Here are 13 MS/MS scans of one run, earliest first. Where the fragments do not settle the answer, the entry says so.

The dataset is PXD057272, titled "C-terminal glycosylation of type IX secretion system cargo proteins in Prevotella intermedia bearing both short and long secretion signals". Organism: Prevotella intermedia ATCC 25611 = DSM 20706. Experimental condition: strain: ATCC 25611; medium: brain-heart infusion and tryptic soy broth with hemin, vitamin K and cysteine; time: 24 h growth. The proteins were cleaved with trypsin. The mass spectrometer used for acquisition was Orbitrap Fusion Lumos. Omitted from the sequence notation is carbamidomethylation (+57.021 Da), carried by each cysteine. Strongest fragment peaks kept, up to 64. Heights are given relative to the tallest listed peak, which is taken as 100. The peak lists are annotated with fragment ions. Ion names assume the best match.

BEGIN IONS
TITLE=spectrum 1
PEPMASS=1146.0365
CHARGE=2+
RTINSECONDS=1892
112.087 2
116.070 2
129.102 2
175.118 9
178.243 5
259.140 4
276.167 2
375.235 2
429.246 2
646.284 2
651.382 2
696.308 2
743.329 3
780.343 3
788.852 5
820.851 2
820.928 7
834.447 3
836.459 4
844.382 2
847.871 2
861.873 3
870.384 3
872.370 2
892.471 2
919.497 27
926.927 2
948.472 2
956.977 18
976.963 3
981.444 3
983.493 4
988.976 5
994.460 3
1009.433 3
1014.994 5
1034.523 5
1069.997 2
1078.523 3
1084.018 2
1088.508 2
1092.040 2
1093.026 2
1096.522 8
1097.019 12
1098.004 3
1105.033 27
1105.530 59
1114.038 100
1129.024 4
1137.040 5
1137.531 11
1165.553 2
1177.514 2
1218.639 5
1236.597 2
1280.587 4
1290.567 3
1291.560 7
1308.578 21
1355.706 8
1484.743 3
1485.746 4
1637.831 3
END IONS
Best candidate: unknown

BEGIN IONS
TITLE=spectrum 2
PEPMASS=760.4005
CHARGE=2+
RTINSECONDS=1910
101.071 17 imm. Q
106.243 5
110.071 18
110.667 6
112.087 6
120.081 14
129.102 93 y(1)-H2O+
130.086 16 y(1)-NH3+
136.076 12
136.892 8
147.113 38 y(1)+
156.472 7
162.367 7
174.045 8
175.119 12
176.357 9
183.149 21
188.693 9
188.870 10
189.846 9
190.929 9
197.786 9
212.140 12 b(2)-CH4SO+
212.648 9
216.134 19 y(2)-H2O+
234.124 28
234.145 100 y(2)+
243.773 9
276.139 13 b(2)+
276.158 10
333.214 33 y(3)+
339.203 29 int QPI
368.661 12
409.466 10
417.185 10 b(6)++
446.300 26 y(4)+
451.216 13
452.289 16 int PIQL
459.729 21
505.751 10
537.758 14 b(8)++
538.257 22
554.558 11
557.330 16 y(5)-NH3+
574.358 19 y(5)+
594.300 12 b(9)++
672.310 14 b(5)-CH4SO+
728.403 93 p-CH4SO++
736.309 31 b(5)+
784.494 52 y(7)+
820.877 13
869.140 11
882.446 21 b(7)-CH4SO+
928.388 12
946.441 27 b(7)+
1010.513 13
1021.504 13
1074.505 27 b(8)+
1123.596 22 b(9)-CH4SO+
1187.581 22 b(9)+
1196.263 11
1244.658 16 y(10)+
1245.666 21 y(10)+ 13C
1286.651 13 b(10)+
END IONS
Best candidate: KM[Oxidation]NW[Dioxidation]QPIQLVSK
Confidence in the match: fairly confident, 85%

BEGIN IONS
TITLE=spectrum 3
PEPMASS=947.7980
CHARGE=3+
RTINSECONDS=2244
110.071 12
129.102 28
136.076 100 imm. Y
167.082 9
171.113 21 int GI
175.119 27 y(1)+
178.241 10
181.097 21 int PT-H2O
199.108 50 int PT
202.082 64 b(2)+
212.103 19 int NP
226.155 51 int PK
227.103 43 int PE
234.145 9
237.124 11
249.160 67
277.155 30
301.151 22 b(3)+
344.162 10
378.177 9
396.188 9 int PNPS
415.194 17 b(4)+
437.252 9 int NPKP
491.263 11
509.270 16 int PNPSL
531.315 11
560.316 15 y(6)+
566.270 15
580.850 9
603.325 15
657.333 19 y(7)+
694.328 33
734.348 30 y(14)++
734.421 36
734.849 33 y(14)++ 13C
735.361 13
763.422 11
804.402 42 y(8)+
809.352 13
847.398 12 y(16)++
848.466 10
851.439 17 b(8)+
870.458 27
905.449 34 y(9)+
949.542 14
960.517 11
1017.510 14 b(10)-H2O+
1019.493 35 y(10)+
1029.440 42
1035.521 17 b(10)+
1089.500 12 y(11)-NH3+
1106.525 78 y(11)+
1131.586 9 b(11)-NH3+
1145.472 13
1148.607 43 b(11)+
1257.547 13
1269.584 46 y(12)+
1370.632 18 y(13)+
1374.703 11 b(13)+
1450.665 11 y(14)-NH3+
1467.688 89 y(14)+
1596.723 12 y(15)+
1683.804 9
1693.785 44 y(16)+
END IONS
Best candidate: SNVNPKPNPSLPEPTYSNTFN[Ammonia-loss]GTGGIR
Confidence in the match: leaning, 75%

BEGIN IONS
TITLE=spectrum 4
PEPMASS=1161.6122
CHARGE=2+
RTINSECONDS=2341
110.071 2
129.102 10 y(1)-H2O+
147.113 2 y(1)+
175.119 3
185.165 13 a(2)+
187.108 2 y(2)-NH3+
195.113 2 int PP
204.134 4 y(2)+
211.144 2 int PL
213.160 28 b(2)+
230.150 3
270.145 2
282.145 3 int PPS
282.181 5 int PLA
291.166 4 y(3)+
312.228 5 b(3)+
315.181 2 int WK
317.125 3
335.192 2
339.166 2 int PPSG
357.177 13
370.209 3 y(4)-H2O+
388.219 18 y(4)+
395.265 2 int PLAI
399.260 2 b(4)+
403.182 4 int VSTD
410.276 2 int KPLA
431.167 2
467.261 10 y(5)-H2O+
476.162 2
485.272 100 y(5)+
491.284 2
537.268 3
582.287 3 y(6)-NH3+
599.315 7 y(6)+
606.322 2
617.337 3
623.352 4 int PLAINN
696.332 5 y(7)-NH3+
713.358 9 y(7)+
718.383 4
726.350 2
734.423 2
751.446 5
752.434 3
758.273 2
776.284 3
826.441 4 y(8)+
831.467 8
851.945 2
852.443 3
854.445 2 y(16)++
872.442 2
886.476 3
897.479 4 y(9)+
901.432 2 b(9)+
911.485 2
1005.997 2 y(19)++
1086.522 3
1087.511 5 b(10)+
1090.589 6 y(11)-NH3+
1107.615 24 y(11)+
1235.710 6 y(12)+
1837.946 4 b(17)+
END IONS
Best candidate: VLVSTDGNN[Deamidated]WKPLAINNPPSGK
Confidence in the match: tentative, 50%
Alternatives: VLVSTDGN[Deamidated]NWKPLAINNPPSGK [tentative, 45%]
Same sequence; the site is what is uncertain.

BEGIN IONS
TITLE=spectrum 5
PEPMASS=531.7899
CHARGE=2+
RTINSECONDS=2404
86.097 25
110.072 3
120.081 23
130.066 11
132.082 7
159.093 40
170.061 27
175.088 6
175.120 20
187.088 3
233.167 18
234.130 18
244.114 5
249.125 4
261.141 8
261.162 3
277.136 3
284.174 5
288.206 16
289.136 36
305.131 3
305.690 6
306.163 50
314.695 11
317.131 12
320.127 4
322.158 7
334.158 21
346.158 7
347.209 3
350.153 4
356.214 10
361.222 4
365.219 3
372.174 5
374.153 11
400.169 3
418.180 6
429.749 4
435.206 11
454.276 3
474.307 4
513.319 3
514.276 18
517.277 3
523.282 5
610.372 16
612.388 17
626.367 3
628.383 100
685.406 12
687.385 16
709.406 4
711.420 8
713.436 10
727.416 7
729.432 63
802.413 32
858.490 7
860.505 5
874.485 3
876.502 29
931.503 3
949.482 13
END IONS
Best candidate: unidentified

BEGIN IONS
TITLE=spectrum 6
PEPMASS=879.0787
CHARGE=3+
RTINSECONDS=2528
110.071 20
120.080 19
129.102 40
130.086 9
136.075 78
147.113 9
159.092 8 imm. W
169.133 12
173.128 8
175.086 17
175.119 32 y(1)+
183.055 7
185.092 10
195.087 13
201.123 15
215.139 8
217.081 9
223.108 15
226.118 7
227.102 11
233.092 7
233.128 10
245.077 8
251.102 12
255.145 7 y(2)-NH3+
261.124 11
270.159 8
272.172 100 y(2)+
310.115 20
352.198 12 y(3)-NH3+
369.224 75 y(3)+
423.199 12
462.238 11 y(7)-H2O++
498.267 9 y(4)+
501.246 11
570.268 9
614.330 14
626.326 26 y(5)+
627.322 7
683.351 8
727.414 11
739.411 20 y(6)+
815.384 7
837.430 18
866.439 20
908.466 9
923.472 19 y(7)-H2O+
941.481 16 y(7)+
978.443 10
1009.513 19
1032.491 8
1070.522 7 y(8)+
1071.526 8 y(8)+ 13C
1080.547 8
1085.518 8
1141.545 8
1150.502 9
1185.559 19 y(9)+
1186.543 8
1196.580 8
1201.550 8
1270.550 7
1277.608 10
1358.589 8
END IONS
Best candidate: WSDKVMELM[Oxidation]NTVDEW[Oxidation]IQEPPR
Confidence in the match: doubtful, 20%
Alternatives: WSDKVM[Oxidation]ELMNTVDEW[Oxidation]IQEPPR [doubtful, 15%]
Same sequence; the site is what is uncertain.

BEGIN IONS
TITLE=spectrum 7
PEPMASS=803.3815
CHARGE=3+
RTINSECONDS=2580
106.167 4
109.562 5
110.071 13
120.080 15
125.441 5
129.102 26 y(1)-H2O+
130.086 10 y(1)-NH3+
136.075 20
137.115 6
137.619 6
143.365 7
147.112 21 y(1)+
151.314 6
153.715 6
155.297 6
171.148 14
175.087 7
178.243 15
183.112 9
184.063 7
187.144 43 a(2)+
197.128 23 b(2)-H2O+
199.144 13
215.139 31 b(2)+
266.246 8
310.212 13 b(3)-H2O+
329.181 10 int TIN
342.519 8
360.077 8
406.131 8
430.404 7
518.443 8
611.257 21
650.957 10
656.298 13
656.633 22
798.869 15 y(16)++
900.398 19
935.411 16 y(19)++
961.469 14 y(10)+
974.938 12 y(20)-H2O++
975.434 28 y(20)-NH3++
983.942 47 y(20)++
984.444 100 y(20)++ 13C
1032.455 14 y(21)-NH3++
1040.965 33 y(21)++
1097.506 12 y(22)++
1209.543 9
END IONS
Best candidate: ITINPASDNAADIINANGNIGSSK and a calcium ion in place of two protons (+37.947 Da), position not fixed by the fragments
Confidence in the match: tentative, 40%

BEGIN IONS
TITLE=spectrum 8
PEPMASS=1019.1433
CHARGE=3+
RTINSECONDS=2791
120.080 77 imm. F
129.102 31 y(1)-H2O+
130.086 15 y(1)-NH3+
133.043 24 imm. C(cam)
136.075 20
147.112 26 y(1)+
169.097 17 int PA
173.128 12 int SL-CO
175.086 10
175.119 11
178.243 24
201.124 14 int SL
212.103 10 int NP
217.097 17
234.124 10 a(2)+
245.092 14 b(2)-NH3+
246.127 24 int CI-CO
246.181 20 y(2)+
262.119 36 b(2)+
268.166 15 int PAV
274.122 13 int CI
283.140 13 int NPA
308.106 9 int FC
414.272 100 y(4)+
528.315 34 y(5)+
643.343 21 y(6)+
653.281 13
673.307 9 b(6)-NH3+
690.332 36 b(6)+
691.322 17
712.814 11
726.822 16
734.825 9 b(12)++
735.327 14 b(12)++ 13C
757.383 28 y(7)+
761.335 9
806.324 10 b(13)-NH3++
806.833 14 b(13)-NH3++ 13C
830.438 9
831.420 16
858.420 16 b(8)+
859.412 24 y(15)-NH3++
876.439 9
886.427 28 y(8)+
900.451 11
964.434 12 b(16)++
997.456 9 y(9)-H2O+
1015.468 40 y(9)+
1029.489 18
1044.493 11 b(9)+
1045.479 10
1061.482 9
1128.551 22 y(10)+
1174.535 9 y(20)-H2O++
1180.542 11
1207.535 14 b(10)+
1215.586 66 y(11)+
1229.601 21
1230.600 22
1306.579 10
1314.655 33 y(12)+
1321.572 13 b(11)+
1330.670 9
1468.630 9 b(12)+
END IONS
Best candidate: FNTNGRPAWM[Dioxidation]NFCIVSLEENDNPAVK
Confidence in the match: fairly confident, 85%
Alternatives: FNTNGRPAW[Dioxidation]MNFCIVSLEENDNPAVK [doubtful, 5%]
Same sequence; the site is what is uncertain.

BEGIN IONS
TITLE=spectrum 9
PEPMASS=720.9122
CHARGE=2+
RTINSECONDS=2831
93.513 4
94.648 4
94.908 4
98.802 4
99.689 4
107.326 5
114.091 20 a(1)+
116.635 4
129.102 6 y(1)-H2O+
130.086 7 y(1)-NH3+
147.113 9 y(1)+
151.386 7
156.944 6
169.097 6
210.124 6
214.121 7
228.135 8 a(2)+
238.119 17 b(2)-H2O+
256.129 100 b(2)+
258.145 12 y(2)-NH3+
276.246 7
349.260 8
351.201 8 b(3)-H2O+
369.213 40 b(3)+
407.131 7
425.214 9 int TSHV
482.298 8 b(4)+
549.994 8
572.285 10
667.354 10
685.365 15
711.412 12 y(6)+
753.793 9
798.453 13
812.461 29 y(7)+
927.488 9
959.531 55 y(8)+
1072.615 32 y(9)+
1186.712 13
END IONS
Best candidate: [Acetyl]-VNLLFTSHVLQK
Confidence in the match: fairly confident, 85%

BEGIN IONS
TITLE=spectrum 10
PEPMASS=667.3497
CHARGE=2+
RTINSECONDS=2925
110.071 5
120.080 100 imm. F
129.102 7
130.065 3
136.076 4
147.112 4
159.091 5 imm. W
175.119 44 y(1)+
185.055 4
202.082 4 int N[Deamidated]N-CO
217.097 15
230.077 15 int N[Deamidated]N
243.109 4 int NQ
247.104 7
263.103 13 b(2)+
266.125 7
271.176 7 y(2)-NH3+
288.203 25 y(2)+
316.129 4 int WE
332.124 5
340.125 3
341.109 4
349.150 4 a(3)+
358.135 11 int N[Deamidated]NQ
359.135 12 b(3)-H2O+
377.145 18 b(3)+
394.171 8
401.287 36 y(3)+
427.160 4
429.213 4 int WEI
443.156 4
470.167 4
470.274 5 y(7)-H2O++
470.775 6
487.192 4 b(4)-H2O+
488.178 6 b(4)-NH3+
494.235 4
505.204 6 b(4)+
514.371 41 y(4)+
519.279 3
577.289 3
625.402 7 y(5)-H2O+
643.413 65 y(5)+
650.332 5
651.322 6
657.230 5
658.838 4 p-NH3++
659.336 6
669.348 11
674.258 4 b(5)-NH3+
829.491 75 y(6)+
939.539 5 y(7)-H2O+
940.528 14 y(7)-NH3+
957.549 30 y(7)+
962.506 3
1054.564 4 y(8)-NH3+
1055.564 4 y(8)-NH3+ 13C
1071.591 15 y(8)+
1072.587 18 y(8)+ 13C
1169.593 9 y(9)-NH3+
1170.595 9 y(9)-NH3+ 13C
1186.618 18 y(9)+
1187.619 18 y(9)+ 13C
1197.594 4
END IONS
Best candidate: FN[Deamidated]NQWEIIIR
Confidence in the match: confident, 99%

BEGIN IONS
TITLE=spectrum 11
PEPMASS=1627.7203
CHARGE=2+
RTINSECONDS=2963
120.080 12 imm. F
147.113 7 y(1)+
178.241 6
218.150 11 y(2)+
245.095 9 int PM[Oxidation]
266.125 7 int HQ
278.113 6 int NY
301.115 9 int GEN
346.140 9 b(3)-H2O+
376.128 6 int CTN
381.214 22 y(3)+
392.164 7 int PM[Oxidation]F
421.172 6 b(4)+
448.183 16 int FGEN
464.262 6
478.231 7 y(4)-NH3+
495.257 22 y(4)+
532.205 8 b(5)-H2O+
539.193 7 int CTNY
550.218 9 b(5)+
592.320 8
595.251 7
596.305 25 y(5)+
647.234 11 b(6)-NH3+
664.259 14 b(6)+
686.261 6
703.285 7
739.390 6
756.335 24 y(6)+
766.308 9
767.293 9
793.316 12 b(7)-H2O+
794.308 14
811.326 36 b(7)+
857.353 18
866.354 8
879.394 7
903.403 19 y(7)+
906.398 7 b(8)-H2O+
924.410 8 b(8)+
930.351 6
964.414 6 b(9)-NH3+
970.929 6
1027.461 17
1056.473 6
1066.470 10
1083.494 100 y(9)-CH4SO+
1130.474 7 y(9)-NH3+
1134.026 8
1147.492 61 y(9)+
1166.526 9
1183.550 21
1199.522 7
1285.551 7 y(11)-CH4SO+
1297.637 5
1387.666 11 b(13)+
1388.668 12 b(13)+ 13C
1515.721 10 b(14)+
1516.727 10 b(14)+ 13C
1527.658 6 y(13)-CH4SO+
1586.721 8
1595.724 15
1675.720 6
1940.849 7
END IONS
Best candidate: DTFGENFIGVGIHQFNQSDPM[Oxidation]FCTNYAK at M+1
Confidence in the match: fairly confident, 85%

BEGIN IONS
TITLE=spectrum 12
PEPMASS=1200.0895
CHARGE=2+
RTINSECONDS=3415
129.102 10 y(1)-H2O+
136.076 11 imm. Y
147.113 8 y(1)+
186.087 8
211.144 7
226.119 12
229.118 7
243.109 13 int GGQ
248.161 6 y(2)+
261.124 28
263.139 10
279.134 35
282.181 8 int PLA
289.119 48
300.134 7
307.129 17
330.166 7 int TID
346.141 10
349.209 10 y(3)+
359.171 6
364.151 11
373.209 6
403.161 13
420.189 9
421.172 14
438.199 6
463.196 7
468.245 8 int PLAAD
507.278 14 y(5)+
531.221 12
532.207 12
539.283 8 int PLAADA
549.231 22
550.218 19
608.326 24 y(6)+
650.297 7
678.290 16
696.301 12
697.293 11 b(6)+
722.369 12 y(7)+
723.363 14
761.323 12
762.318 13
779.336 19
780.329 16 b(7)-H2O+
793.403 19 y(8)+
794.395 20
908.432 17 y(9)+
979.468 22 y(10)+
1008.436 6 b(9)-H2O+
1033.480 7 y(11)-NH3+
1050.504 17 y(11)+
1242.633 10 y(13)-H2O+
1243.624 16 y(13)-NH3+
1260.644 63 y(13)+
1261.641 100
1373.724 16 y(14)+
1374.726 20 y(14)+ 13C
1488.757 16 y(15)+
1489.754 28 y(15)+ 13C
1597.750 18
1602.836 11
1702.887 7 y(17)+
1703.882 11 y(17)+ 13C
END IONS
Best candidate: [Carbamyl]-TYGGQFTIDLPLAADANTGTTTK
Confidence in the match: leaning, 65%

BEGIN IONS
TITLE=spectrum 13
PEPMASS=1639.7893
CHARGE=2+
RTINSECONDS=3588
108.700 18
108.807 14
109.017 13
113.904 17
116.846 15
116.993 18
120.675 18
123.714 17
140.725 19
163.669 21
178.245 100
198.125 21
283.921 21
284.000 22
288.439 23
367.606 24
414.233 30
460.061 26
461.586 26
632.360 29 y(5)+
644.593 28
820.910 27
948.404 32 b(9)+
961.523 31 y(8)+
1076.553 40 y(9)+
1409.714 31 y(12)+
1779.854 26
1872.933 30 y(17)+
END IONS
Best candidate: GGVLDM[Oxidation]ETEIVSSATAYGAGYIDESLKDLEK at M+1
Confidence in the match: tentative, 60%